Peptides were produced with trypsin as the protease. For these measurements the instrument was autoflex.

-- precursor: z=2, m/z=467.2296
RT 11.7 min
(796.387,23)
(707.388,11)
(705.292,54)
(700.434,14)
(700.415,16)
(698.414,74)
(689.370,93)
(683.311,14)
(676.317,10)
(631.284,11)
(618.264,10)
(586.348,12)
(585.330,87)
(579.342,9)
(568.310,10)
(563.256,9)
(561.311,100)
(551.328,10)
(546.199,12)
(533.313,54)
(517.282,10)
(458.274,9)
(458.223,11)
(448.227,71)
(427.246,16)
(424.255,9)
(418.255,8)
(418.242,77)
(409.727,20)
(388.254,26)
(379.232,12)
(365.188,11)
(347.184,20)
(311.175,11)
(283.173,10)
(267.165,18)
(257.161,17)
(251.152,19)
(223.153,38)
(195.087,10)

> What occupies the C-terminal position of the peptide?
Lysine, symbol K.

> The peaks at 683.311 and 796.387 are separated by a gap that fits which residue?
With a residue mass of 113.084, leucine or isoleucine (L/I) matches the gap of 113.076.

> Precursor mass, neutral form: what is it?
It is 932.445 Da, since (m/z − 1.00728) × 2 gives that value.

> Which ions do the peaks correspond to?
  561.311 b5-H3PO4
  689.370 b6-H3PO4
  585.330 y5-H3PO4
  418.242 parent-H3PO4++
  698.414 y6-H3PO4
  448.227 b4-H3PO4
  223.153 a2
  388.254 y3
  796.387 y6
  347.184 b3-H2O
  251.152 b2
  257.161 y2-H2O
  683.311 y5
  546.199 b4
  365.188 b3
  458.223 parent-H2O++

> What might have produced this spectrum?
HLNT(+79.97)IQK (prob. 0.99)

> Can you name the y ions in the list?
y3, y5 and y6.

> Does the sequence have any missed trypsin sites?
No site was missed.

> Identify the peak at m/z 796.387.
m/z 796.387 is labelled y6, which refers to the last 6 residues (LNTIQK), charge 1+.